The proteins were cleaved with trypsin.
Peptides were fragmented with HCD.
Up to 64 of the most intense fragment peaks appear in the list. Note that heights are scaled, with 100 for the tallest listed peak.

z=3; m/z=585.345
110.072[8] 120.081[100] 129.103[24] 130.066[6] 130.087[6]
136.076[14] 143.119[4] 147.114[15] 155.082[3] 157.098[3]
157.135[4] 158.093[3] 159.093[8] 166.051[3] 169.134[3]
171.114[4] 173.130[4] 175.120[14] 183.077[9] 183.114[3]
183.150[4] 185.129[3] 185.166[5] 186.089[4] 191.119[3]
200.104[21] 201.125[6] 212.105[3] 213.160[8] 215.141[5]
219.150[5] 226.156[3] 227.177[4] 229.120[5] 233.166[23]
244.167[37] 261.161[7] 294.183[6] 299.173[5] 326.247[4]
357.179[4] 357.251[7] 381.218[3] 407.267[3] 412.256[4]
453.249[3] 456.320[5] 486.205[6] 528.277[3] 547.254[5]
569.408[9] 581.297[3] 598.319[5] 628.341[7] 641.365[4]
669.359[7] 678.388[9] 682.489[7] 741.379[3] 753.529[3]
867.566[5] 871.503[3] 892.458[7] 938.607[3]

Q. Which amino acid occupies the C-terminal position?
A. K (lysine).

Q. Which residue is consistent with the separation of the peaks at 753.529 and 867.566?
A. Observed difference: 114.037. Matching residue: asparagine (N). Residue mass: 114.043.

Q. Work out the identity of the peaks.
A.
imm(F)	120.081
y1-H2O	129.103
y1-NH3	130.087
int. LG-CO	143.119
y1	147.114
int. GV	157.098
int. AL-CO	157.135
int. AN-CO	158.093
int. LG	171.114
b2-NH3	183.077
int. AL	185.129
int. LV-CO	185.166
int. AN	186.089
b2	200.104
int. VE-CO	201.125
int. LV	213.160
y2-H2O	226.156
int. LL	227.177
int. VE	229.120
y2	244.167
int. QLG	299.173
int. LLV	326.247
int. GVEA	357.179
y3	357.251
int. NALL	412.256
y4	456.320
y5	569.408
b6-NH3	581.297
b6	598.319
a7	641.365
b7	669.359
y6	682.489
y7	753.529
y8	867.566
y9	938.607

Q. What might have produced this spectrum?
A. {"AQLGVEAFANALLVIPK": 0.99}